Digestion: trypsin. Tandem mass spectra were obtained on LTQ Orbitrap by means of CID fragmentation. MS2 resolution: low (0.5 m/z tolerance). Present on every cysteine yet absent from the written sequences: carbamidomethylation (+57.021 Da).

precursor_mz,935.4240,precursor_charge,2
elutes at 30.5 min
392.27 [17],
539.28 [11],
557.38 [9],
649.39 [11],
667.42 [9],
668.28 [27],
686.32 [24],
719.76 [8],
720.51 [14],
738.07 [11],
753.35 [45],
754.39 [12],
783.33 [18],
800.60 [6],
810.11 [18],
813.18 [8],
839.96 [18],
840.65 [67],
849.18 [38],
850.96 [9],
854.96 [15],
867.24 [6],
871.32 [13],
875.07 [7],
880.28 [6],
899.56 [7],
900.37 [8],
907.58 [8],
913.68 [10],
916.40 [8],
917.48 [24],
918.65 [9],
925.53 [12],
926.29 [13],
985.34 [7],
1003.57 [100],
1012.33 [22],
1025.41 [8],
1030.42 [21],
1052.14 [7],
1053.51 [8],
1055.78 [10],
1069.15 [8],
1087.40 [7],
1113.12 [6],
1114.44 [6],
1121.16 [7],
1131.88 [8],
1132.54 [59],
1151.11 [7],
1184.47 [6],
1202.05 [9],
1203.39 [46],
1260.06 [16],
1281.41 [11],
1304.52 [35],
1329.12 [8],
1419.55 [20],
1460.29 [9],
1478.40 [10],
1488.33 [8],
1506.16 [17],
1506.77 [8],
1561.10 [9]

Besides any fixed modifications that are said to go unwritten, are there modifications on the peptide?
The answer is no.

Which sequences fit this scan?
YSISDTAEYGDYITGSK
Estimated confidence: 99%
Other possibilities: none

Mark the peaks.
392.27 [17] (y4+),
539.28 [11] (unassigned),
557.38 [9] (unassigned),
649.39 [11] (b6-H2O+),
667.42 [9] (b6+),
668.28 [27] (y6+),
686.32 [24] (unassigned),
719.76 [8] (unassigned),
720.51 [14] (unassigned),
738.07 [11] (b7+),
753.35 [45] (unassigned),
754.39 [12] (unassigned),
783.33 [18] (y7+),
800.60 [6] (unassigned),
810.11 [18] (unassigned),
813.18 [8] (unassigned),
839.96 [18] (unassigned),
840.65 [67] (y8+),
849.18 [38] (b8-H2O+),
850.96 [9] (unassigned),
854.96 [15] (unassigned),
867.24 [6] (b8+),
871.32 [13] (unassigned),
875.07 [7] (unassigned),
880.28 [6] (unassigned),
899.56 [7] (unassigned),
900.37 [8] (unassigned),
907.58 [8] (unassigned),
913.68 [10] (unassigned),
916.40 [8] (unassigned),
917.48 [24] (unassigned),
918.65 [9] (unassigned),
925.53 [12] (unassigned),
926.29 [13] (p-H2O++),
985.34 [7] (y9-H2O+),
1003.57 [100] (y9+),
1012.33 [22] (b9-H2O+),
1025.41 [8] (unassigned),
1030.42 [21] (b9+),
1052.14 [7] (unassigned),
1053.51 [8] (unassigned),
1055.78 [10] (unassigned),
1069.15 [8] (unassigned),
1087.40 [7] (b10+),
1113.12 [6] (unassigned),
1114.44 [6] (y10-H2O+),
1121.16 [7] (unassigned),
1131.88 [8] (unassigned),
1132.54 [59] (y10+),
1151.11 [7] (unassigned),
1184.47 [6] (b11-H2O+),
1202.05 [9] (unassigned),
1203.39 [46] (y11+),
1260.06 [16] (unassigned),
1281.41 [11] (unassigned),
1304.52 [35] (y12+),
1329.12 [8] (unassigned),
1419.55 [20] (y13+),
1460.29 [9] (unassigned),
1478.40 [10] (b13+),
1488.33 [8] (unassigned),
1506.16 [17] (unassigned),
1506.77 [8] (y14+),
1561.10 [9] (unassigned)